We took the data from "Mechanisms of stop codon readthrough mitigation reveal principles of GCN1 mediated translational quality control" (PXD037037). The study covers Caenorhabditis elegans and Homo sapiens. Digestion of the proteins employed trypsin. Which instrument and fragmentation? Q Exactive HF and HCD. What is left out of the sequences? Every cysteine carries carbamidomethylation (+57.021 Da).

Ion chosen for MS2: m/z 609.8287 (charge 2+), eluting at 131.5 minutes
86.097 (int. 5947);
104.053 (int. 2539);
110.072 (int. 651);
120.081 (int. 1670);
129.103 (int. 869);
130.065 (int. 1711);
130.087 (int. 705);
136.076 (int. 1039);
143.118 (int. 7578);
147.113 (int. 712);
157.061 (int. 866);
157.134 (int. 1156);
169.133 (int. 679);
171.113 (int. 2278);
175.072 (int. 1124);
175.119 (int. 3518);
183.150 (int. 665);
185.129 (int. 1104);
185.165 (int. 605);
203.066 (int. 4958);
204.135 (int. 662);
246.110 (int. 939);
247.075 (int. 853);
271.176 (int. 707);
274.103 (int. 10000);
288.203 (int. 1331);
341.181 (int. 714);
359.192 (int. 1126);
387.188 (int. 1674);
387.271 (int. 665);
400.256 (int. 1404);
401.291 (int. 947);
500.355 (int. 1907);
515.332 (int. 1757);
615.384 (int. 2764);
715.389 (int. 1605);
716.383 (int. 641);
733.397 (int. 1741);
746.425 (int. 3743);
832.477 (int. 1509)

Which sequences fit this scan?
SDALVW[Dioxidation]QVIR
Estimated probability: 90%
Could also be: none close

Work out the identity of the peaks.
{"y1+": 175.12, "y2+": 288.20, "y3+": 387.27, "y4+": 515.33, "y5+": 733.40, "y6+": 832.48, "b2+": 203.07, "b3+": 274.10, "b4+": 387.19, "y2-NH3+": 271.18, "a2+": 175.07, "a3+": 246.11, "a4+": 359.19, "int AL-CO": 157.13, "int AL": 185.13, "immonium L/I": 86.10}

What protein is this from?
Large ribosomal subunit protein eL28 (rpl-28, Q21930, Caenorhabditis elegans), residues 2 to 11.